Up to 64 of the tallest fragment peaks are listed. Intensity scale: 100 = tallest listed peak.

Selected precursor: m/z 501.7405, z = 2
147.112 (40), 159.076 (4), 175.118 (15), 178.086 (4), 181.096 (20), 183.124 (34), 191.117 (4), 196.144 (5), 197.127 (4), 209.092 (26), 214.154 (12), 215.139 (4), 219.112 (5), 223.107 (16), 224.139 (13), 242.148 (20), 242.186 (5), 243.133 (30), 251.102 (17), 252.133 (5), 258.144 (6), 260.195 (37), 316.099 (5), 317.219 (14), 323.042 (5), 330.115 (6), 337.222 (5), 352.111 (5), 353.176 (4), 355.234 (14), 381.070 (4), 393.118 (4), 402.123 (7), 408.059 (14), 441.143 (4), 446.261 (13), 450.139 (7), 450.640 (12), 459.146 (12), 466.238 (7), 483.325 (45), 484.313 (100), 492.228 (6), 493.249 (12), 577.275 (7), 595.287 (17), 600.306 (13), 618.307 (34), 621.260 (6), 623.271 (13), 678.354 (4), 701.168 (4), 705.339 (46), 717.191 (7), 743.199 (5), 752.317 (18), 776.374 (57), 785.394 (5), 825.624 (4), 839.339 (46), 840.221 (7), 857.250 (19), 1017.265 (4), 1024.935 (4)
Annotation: y1+ +K (147.112), y2+ +I (260.195), y3+ +G (317.219), y4+ +E (446.261), y6+ +GD (618.307), y7+ +S (705.339), y7++ (353.176), y8+ +A (776.374), y2-H2O+ (242.186), y6-H2O+ (600.306), b2-H2O+ (209.092)
Plausible peptides:
1. EPASGDEGIK (0.99)
Modifications: none | Molecular formula: C41H67N11O18 | Monoisotopic mass: 1001.4666 Da | Explained intensity: 30% | Bonds covered: 7 of 9 | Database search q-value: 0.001 | From protein: Proliferation marker protein Ki-67 (MKI67, P46013)

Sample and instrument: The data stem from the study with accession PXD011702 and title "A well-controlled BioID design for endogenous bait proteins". The analysed material came from Homo sapiens. Conditions of this sample: strain: HCT116; material: cells; treatment: doxorubicin and biotin; dose: doxorubicin 1 µM; biotin 50 µM; time: 24 h; medium: McCoy's 5A with dialyzed FBS; extract: streptavidin enrichment of biotinylated proteins. The peptides come from proteins digested with trypsin. Instrument of acquisition: Q Exactive. These are deconvoluted peaks, so an ion of higher charge, the precursor included, can appear at its 1+ m/z.